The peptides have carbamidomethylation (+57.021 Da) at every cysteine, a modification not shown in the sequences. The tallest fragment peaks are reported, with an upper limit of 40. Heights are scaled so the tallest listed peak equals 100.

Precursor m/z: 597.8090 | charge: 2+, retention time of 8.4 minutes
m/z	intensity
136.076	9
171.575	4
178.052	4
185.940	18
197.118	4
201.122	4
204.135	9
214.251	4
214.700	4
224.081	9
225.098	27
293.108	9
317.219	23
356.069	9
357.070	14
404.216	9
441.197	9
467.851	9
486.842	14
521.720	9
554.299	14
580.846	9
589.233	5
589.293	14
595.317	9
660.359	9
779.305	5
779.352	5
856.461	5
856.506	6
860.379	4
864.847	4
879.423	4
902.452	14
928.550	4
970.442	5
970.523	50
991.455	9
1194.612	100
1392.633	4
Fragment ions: y2 +GK 204.135, y3 +I 317.219, y9 970.523, y10 2+ +H 554.299, b2 +SH 225.098, parent-NH3 2+ 589.293, parent 1194.612, int(EDPV) 441.197
Suggested sequence: SHNEDPVVIGK (confidence 0.98)
Elemental formula: C51H83N15O18; Calculated monoisotopic mass: 1193.6041 Da; Error: -0.5 ppm; Intensity explained: 52%; Backbone bonds with an ion: 4 of 10; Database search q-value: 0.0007; Residues whose order the peaks leave open: N3-V8, G10-K11

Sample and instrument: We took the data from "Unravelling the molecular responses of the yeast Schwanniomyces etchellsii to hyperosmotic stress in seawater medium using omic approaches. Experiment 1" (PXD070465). Experimental condition: organism: Schwanniomyces etchellsii; strain: CECT 11406; material: yeast cells. The digest was prepared with trypsin. Instrument used: TripleTOF 6600+.